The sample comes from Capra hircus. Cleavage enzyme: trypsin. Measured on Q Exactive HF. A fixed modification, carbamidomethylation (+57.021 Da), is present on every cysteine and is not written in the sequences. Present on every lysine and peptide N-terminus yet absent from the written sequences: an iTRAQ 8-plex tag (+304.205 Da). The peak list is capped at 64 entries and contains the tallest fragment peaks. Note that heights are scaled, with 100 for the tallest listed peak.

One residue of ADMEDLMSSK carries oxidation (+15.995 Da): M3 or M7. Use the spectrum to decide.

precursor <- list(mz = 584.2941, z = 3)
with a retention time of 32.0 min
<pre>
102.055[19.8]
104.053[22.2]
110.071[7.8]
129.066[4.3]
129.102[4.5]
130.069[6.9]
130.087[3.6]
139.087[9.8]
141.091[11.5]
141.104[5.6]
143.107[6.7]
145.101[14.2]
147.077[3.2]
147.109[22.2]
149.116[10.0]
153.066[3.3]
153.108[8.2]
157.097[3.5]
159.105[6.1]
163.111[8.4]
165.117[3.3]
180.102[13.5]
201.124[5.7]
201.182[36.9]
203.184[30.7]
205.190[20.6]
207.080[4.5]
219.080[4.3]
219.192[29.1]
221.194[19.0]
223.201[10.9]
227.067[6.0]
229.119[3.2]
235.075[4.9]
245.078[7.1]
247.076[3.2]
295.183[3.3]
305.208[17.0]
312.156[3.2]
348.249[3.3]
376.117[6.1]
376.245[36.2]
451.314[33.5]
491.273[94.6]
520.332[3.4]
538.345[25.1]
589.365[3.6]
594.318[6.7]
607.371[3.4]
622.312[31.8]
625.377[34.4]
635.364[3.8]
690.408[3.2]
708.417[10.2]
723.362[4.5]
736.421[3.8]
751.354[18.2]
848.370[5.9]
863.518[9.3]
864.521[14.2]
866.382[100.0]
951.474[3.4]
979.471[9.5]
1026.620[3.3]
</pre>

With the modification on M7 there is a fit to b3 at 622.312, b4 at 751.354 and b5 at 866.382; with it on M3 there is not. Position of the modification: M7. Written out: ADMEDLM[Oxidation]SSK.

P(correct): 99%
What each peak is:
* 102.055 = immonium E
* 104.053 = immonium M
* 207.080 = internal M[Oxidation]S-CO
* 235.075 = internal M[Oxidation]S
* 305.208 = whole tag
* 348.249 = a1
* 376.117 = internal DME
* 376.245 = b1
* 451.314 = y1
* 491.273 = b2
* 520.332 = y2-H2O
* 538.345 = y2
* 594.318 = a3
* 607.371 = y3-H2O
* 622.312 = b3
* 625.377 = y3
* 708.417 = y4-CH4SO
* 723.362 = a4
* 751.354 = b4
* 848.370 = b5-H2O
* 866.382 = b5
* 951.474 = a6
* 979.471 = b6